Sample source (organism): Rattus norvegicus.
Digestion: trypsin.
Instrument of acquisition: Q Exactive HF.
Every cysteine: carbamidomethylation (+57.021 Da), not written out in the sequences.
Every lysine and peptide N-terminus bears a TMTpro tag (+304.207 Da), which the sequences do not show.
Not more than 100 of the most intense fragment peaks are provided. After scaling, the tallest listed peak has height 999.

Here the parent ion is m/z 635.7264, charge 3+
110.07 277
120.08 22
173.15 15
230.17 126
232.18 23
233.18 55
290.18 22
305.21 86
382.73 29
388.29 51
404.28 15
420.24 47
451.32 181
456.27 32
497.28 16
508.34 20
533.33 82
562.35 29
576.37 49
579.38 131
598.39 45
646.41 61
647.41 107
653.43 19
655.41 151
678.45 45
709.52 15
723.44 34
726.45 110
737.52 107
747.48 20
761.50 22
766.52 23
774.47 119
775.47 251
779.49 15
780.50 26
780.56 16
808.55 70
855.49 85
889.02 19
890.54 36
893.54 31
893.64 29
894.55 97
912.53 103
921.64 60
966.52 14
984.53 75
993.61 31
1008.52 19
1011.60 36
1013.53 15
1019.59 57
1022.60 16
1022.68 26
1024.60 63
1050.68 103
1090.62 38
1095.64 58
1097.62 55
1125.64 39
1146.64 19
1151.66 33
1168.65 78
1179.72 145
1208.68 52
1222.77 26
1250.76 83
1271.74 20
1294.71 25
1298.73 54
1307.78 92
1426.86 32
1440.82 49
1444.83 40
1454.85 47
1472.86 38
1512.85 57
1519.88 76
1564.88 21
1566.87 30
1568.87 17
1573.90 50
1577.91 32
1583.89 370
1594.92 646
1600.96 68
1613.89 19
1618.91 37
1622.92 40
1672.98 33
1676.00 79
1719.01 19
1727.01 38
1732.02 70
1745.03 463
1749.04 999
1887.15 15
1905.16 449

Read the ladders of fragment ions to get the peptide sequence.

The precursor ion (m/z 635.7264, charge 3+) has a neutral mass of 1904.157 Da.

From the C-terminus, the y series, with water plus one proton (19.018) as its origin:
y1 451.32: +432.30 = K(+304.21)
y2 598.39: +147.07 = F
y3 655.41: +57.02 = G
y4 726.45: +71.04 = A
y5 855.49: +129.04 = E
y6 984.53: +129.04 = E
y7 1097.62: +113.09 = L/I
y8 1168.65: +71.03 = A
Going from the last y ion to the whole peptide (MH+): 736.51 = K(+304.21) with the terminal +304.21

b ladder as read from the N-terminus, with a proton (1.007) as the base:
b1 737.52: +736.51 = K(+304.21) with the terminal +304.21
b2 808.55: +71.03 = A
b3 921.64: +113.09 = L/I
b4 1050.68: +129.04 = E
b5 1179.72: +129.04 = E
b6 1250.76: +71.04 = A
b7 1307.78: +57.02 = G
b8 1454.85: +147.07 = F
Delta mass, final b ion to full peptide (MH+ minus water): 432.30 = K(+304.21)

The match is KALEEAGFK (calculated mass 1904.155 Da). The mass differences alone cannot distinguish L from I.

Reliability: firm, 99%
Peaks accounted for: {"Imm-F": 120.08, "tag ion": 305.21, "y1": 451.32, "y2": 598.39, "y3": 655.41, "a1": 709.52, "y4": 726.45, "b1": 737.52, "a2": 780.56, "b2": 808.55, "y5": 855.49, "a3": 893.64, "b3": 921.64, "y6-H2O": 966.52, "y6": 984.53, "a4": 1022.68, "b4": 1050.68, "y7": 1097.62, "y8": 1168.65, "b5": 1179.72, "a6": 1222.77, "b6": 1250.76, "b7": 1307.78, "a8": 1426.86, "b8": 1454.85, "prec": 1905.16}